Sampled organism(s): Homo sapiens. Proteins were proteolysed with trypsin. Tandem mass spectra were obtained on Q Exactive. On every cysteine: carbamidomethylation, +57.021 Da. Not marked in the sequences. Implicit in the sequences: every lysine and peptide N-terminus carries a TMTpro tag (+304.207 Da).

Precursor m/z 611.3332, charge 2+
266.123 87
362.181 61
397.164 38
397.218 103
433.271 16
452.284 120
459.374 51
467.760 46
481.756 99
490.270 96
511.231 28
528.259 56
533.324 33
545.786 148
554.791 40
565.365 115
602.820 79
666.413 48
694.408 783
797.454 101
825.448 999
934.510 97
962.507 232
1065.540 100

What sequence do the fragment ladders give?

With m/z 611.3332 and charge 2+, the precursor has a neutral mass of 1220.652 Da.

b series, read from the N-terminus, starting from a proton (1.007):
b1 452.284: +451.277 = F with the terminal +304.21
b2 565.365: +113.081 = L/I
b3 694.408: +129.043 = E
b4 825.448: +131.040 = M
b5 962.507: +137.059 = H
Subtracting water and the last b ion from MH+: 241.14 = a gap that could be L/I + Q

These singly charged ions give only part of the sequence: FLEMH<gap 241.14>. Mass does not tell L from I, so L stands for either.

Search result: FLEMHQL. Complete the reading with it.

Gap 241.14 -> QL (241.143)
Total: 1220.655 Da calculated, 1220.652 Da from the precursor.

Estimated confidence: 99%
Matched peaks: 397.218 (y3); 528.259 (y4); 452.284 (b1); 565.365 (b2); 694.408 (b3); 825.448 (b4); 962.507 (b5); 481.756 (b5(2+)); 545.786 (b6(2+)); 511.231 (y4-17); 666.413 (a3); 797.454 (a4); 934.510 (a5); 602.820 (parent-17(2+)); 266.123 (int. HQ); 397.164 (int. MHQ)